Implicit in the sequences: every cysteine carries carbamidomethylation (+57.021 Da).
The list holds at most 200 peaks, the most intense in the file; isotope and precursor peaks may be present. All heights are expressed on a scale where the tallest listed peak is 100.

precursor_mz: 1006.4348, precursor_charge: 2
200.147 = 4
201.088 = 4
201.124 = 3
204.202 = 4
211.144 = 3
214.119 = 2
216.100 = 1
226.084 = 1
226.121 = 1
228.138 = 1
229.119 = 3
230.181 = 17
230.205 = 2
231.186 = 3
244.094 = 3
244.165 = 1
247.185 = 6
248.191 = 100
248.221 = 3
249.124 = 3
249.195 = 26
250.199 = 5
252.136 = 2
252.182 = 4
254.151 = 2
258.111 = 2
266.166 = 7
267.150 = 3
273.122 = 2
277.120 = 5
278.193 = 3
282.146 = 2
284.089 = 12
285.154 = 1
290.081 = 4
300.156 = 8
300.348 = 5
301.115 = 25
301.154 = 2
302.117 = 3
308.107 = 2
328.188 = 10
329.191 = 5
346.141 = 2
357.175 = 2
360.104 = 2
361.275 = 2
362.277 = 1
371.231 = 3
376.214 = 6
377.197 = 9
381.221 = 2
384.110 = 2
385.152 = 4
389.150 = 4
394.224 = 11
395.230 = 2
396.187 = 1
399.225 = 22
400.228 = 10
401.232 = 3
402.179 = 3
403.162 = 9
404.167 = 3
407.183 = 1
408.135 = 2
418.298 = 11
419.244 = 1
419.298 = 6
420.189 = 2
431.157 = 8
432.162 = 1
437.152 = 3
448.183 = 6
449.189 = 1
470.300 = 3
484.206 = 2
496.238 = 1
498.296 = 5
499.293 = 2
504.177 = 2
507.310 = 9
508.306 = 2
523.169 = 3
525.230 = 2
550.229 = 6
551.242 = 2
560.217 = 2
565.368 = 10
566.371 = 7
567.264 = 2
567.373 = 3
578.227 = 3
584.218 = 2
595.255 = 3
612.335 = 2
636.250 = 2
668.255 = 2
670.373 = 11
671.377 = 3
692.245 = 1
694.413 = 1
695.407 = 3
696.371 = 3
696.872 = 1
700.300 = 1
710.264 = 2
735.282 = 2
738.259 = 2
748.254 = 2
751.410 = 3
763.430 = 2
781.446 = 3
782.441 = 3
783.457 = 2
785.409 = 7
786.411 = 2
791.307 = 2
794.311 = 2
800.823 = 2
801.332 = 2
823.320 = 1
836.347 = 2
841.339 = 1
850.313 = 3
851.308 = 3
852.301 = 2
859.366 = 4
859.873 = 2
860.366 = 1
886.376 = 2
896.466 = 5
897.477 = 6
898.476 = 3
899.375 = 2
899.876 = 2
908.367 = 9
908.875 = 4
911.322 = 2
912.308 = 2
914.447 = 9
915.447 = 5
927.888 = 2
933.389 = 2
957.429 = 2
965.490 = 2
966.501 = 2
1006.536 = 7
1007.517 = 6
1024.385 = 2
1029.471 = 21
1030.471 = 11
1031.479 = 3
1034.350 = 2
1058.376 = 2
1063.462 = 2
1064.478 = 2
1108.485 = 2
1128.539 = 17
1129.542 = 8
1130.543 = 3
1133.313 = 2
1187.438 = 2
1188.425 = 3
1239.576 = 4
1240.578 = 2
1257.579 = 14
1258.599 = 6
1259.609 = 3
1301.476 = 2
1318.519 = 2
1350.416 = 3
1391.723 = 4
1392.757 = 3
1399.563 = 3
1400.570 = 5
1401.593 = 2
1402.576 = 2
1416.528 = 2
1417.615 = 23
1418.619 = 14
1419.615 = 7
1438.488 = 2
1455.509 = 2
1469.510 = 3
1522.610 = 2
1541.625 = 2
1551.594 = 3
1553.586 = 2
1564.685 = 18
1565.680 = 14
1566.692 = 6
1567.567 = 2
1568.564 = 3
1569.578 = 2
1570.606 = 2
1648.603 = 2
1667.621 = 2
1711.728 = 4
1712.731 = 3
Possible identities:
1. GNEFFCEVDEDYIQDK[Label:2H(4)] (near certain)
Mass error: +4.7 ppm | Share of listed intensity explained: 35% | Bond coverage: 12 of 15 | Observed mass: 2010.855 Da
Labelled peaks:
- 266.166: y2
- 273.122: a3
- 284.089: b3-NH3
- 301.115: b3
- 302.117: b3 iso1
- 360.104: internal DED
- 376.214: y3-H2O
- 377.197: y3-NH3
- 389.150: internal CEV
- 394.224: y3
- 395.230: y3 iso1
- 420.189: a4
- 431.157: b4-NH3
- 432.162: b4-NH3 iso1
- 437.152: internal FCE
- 448.183: b4
- 449.189: b4 iso1
- 504.177: internal CEVD
- 507.310: y4
- 523.169: internal DEDY
- 578.227: b5-NH3
- 584.218: internal EFFC
- 595.255: b5
- 670.373: y5
- 671.377: y5 iso1
- 700.300: y11-H2O 2+
- 738.259: b6-NH3
- 785.409: y6
- 786.411: y6 iso1
- 914.447: y7
- 915.447: y7 iso1
- 1029.471: y8
- 1030.471: y8 iso1
- 1031.479: y8 iso2
- 1128.539: y9
- 1129.542: y9 iso1
- 1130.543: y9 iso2
- 1239.576: y10-H2O
- 1240.578: y10-H2O iso1
- 1257.579: y10
- 1417.615: y11
- 1418.619: y11 iso1
- 1419.615: y11 iso2
- 1564.685: y12
- 1565.680: y12 iso1
- 1566.692: y12 iso2

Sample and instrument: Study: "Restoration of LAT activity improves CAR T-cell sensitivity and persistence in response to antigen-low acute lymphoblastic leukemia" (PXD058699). organism=Homo sapiens. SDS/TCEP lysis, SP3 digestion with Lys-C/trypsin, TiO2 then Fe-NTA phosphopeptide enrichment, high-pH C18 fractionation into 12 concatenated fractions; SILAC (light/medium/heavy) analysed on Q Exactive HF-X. Sample conditions: strain: Jurkat (CD22BBz CAR clone) co-incubated with NALM6; material: cells; time: 15 min co-incubation; extract: phosphopeptides (TiO2 and Fe-NTA enrichment); fraction: high pH fraction 11. The protease used was trypsin. Acquisition: HCD on Q Exactive HF-X.